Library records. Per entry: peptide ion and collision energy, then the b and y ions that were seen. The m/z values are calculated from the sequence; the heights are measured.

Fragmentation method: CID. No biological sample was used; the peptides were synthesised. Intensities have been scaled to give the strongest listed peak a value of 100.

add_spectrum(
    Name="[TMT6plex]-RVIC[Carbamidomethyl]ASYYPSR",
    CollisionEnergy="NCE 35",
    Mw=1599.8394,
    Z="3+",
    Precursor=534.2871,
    mz=[175.119,193.639,243.174,261.637,262.151,299.716,343.169,359.204,379.731,386.271,415.249,422.203,458.765,485.340,502.219,522.267,540.297,558.761,598.424,608.295,621.829,670.355,685.330,713.871,758.454,772.362,829.492,843.400,916.524,1003.430,1079.587,1116.514,1242.650],
    intensity=[19,3,4,2,1,5,3,40,23,2,14,2,39,8,25,73,47,2,11,29,100,12,30,69,3,30,3,19,7,5,14,2,5],
    label=["y_1","b_1²⁺","b_2²⁺","y_4²⁺","y_2","b_3²⁺","y_5²⁺","y_3","b_4²⁺","b_1","b_5²⁺","y_7²⁺","b_6²⁺","b_2","y_8²⁺","y_4","b_7²⁺","y_9²⁺","b_3","y_10²⁺","b_8²⁺","b_9²⁺","y_5","b_10²⁺","b_4","y_6","b_5","y_7","b_6","y_8","b_7","y_9","b_8"]
)

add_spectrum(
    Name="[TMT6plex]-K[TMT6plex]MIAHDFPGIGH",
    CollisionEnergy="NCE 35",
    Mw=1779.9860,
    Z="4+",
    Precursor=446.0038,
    mz=[156.077,213.098,240.632,314.166,326.182,347.221,359.738,383.204,385.563,416.280,434.586,451.799,466.937,480.257,485.944,520.328,523.639,542.646,577.841,627.325,651.376,728.413,742.352],
    intensity=[5,3,12,3,2,13,1,6,100,5,61,16,3,44,9,11,2,10,21,5,30,2,2],
    label=["y_1","y_2","y_5²⁺","y_6²⁺","y_3","b_5³⁺","b_2²⁺","y_4","b_6³⁺","b_3²⁺","b_7³⁺","b_4²⁺","b_8³⁺","y_5","b_9³⁺","b_5²⁺","b_10³⁺","b_11³⁺","b_6²⁺","y_6","b_7²⁺","b_9²⁺","y_7"]
)

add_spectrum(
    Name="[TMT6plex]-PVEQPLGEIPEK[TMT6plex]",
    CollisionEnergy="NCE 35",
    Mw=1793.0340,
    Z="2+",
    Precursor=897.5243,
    mz=[376.276,426.291,505.318,555.334,556.332,602.371,683.393,684.882,715.455,780.445,844.498,901.519,950.551,1014.603,1079.593,1111.656,1192.677,1239.715,1368.757,1418.773,1467.826],
    intensity=[24,13,3,43,8,100,65,11,27,8,7,3,7,6,49,65,54,10,9,10,2],
    label=["y_1","b_2","y_2","b_3","y_8²⁺","y_3","b_4","y_10²⁺","y_4","b_5","y_5","y_6","b_7","y_7","b_8","y_8","b_9","y_9","y_10","b_11","y_11"]
)

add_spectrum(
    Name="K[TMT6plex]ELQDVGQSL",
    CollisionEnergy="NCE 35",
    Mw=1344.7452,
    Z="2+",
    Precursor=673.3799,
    mz=[219.134,347.193,404.214,422.242,471.777,487.308,500.287,503.282,564.317,600.392,607.833,618.309,728.450,746.368,843.477,859.452,942.546,988.495,999.567,1127.626],
    intensity=[4,4,16,5,27,16,24,14,62,21,100,18,30,5,27,6,100,2,18,7],
    label=["y_2","y_3","y_4","b_5²⁺","b_6²⁺","b_2","b_7²⁺","y_5","b_8²⁺","b_3","b_9²⁺","y_6","b_4","y_7","b_5","y_8","b_6","y_9","b_7","b_8"]
)

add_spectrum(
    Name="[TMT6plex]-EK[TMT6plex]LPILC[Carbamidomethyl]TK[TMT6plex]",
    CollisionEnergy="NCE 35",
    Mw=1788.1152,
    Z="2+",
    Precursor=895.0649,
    mz=[359.213,376.276,463.807,477.323,520.349,576.891,637.354,656.907,707.431,715.962,716.471,750.438,829.555,863.522,926.608,960.575,1039.692,1073.659,1152.776,1312.806,1413.854,1430.917],
    intensity=[5,13,1,12,2,6,29,4,4,33,72,28,67,10,5,100,23,23,22,5,5,8],
    label=["b_1","y_1","b_4²⁺","y_2","b_5²⁺","b_6²⁺","y_3","b_7²⁺","b_8²⁺","y_8²⁺","b_2","y_4","b_3","y_5","b_4","y_6","b_5","y_7","b_6","b_7","b_8","y_8"]
)

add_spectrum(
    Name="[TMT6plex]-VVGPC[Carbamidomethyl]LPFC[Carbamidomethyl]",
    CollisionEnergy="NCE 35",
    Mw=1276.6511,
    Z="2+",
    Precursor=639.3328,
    mz=[326.117,329.239,423.170,428.307,485.328,536.254,582.381,696.284,742.412,850.359,855.496,949.427,1099.617],
    intensity=[2,4,78,7,2,7,2,1,4,6,100,7,7],
    label=["y_2","b_1","y_3","b_2","b_3","y_4","b_4","y_5","b_5","y_7","b_6","y_8","b_8"]
)

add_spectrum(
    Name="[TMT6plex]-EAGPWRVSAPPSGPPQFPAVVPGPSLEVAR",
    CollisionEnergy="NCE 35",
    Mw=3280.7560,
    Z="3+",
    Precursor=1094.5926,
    mz=[345.224,359.213,430.250,463.756,474.267,487.271,513.290,587.351,592.325,640.851,646.372,674.383,689.377,732.893,761.404,770.403,771.436,809.931,828.457,832.462,858.457,880.988,909.499,922.486,925.510,926.505,953.015,996.020,1001.541,1024.579,1025.573,1044.547,1050.068,1080.065,1112.605,1123.647,1129.102,1129.600,1179.134,1183.642,1194.684,1227.660,1256.171,1256.687,1280.695,1291.737,1348.213,1349.727,1377.748,1398.253,1404.755,1426.764,1438.805,1462.282,1464.780,1469.277,1518.811,1521.801,1554.329,1566.864,1618.854,1663.917,1760.969,1817.991,1843.965,1905.023,1991.034],
    intensity=[3,4,4,4,2,3,1,2,4,7,2,2,3,5,12,3,6,9,9,2,4,22,3,31,100,29,3,90,5,29,12,13,87,8,6,11,2,52,81,50,9,2,3,7,4,90,2,2,2,15,5,20,16,35,7,12,3,20,9,2,2,11,5,3,5,2,6],
    label=["y_3","b_1","b_2","b_6²⁺","y_4","b_3","b_7²⁺","y_5","b_9²⁺","b_10²⁺","y_13²⁺","y_6","b_11²⁺","b_12²⁺","b_13²⁺","b_5","y_7","b_14²⁺","y_8","y_16²⁺","b_15²⁺","y_17²⁺","y_18²⁺","b_16²⁺","y_9","b_6","y_19²⁺","b_17²⁺","y_20²⁺","y_10","b_7","b_18²⁺","y_21²⁺","b_19²⁺","b_8","y_11","y_23²⁺","b_20²⁺","b_21²⁺","b_9","y_12","b_22²⁺","b_23²⁺","y_25²⁺","b_10","y_13","b_25²⁺","y_26²⁺","b_11","y_27²⁺","b_26²⁺","y_28²⁺","y_14","y_29²⁺","b_12","b_27²⁺","b_28²⁺","b_13","b_29²⁺","y_15","b_14","y_16","y_17","y_18","b_16","y_19","b_17"]
)